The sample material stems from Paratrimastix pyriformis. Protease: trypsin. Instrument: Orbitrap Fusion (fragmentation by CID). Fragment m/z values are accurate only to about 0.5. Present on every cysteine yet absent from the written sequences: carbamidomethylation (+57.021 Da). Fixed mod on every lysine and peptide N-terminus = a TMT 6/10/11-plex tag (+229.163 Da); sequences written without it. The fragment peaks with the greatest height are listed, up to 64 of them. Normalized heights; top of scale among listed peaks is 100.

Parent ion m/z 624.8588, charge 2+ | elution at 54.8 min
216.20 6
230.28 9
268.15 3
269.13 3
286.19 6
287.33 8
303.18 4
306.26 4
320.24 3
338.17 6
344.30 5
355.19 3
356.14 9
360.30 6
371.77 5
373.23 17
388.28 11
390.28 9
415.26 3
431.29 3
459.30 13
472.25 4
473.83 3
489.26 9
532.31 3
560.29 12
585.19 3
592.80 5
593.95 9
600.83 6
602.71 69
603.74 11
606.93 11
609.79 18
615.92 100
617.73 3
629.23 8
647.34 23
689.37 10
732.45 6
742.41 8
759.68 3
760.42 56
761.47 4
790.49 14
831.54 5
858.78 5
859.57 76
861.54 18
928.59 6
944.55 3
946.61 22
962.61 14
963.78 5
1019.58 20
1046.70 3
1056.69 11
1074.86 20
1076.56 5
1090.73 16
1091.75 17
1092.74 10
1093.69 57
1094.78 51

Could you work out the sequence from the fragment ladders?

The precursor has m/z 624.8588 and charge 2+, which gives a neutral mass of 1247.703 Da.

y ladder, read from the C-terminal end, beginning with water plus a proton (19.018):
y2 303.18: +284.16 = possibly F + H, or H + M(+15.99), or Q + R (order not shown)
y3 390.28: +87.10 = S
y4 489.26: +98.98 = V
y6 689.37: +200.11 = possibly A + E, or L/I + S, or T + V (order not shown)
y7 790.49: +101.12 = T
y8 861.54: +71.05 = A
y9 962.61: +101.07 = T
The whole peptide (MH+) lies 286.10 above the last y ion, matching G with the terminal +229.16

b series, N-terminal end first, starting from the mass of a proton (1.007):
b1 287.33: +286.32 = G with the terminal +229.16
b2 388.28: +100.95 = T
b3 459.30: +71.02 = A
b4 560.29: +100.99 = T
b5 647.34: +87.05 = S
b6 760.42: +113.08 = L/I
b7 859.57: +99.15 = V
b8 946.61: +87.04 = S
Gap from the last b ion to MH+ - H2O: 284.09 = possibly F + H, or H + M(+15.99), or Q + R (order not shown)

Putting the steps together: GTATSLVS<284.16>. This is not a full sequence. Mass does not tell L from I, so L stands for either.

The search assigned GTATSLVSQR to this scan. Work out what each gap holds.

Gap 284.16 -> QR (284.160)
Total: 1247.704 Da calculated, 1247.703 Da from the precursor.

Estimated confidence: 99%
Annotated peaks: 615.92 p-H2O 2+, 859.57 b7, 760.42 b6, 647.34 b5, 946.61 b8, 861.54 y8, 373.23 y3-NH3, 790.49 y7, 962.61 y9, 459.30 b3, 560.29 b4, 1056.69 b9-H2O, 388.28 b2, 689.37 y6, 390.28 y3, 489.26 y4, 742.41 b6-H2O, 287.33 b1, 286.19 y2-NH3, 360.30 a2, 928.59 b8-H2O, 732.45 a6, 963.78 y9 M+1, 831.54 a7, 761.47 b6 M+1, 303.18 y2, 472.25 y4-NH3, 1046.70 a9, 944.55 y9-H2O, 532.31 a4